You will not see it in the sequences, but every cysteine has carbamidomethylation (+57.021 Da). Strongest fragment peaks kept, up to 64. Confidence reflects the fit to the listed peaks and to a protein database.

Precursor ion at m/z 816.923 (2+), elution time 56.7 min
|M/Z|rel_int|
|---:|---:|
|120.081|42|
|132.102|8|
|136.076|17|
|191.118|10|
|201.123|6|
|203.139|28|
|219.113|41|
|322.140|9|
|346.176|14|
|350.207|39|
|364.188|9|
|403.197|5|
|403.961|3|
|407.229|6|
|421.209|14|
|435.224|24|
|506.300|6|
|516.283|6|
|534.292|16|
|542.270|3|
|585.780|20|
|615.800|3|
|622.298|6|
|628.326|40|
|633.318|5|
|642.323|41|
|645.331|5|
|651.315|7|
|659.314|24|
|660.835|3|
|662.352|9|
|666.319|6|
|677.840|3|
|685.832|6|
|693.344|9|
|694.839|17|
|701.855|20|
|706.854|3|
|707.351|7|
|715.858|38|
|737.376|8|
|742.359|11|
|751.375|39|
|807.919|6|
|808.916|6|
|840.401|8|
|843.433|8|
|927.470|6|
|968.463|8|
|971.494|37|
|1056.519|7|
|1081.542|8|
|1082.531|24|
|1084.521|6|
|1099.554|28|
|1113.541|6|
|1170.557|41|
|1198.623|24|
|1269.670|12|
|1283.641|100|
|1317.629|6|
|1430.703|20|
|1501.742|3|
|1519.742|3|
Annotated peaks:
132.102 y1
203.139 y2
350.207 y3
843.433 y8
971.494 y10
1099.554 y11
1198.623 y12
1269.670 y13
1519.742 y15
201.123 b2
364.188 b3
435.224 b4
534.292 b5
662.352 b6
927.470 b9
1056.519 b10
1113.541 b11
1170.557 b12
585.780 b12(2+)
1283.641 b13
642.323 b13(2+)
1430.703 b14
715.858 b14(2+)
1501.742 b15
751.375 b15(2+)
1081.542 y11-18
1082.531 y11-17
346.176 b3-18
516.283 b5-18
645.331 b6-17
633.318 b13-18(2+)
706.854 b14-18(2+)
707.351 b14-17(2+)
407.229 a4
506.300 a5
807.919 prec-18(2+)
191.118 int(FA-28)
219.113 int(FA)
322.140 int(SYA)
421.209 int(SYAV)
120.081 F immonium
136.076 Y immonium
Best hit: ISYAVQGAHEGGIFAL, near certain
Formula: C75H113N19O22; Matched intensity: 79%; Bond coverage: 14 of 15; From protein: Echinoderm microtubule-associated protein-like 1 (EML1, O00423); Position in protein: 451-466; Measured neutral mass: 1631.831 Da; Residues the ladder does not order: G7-A8

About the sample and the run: Sample species: Homo sapiens. Ion dissociation was performed by HCD.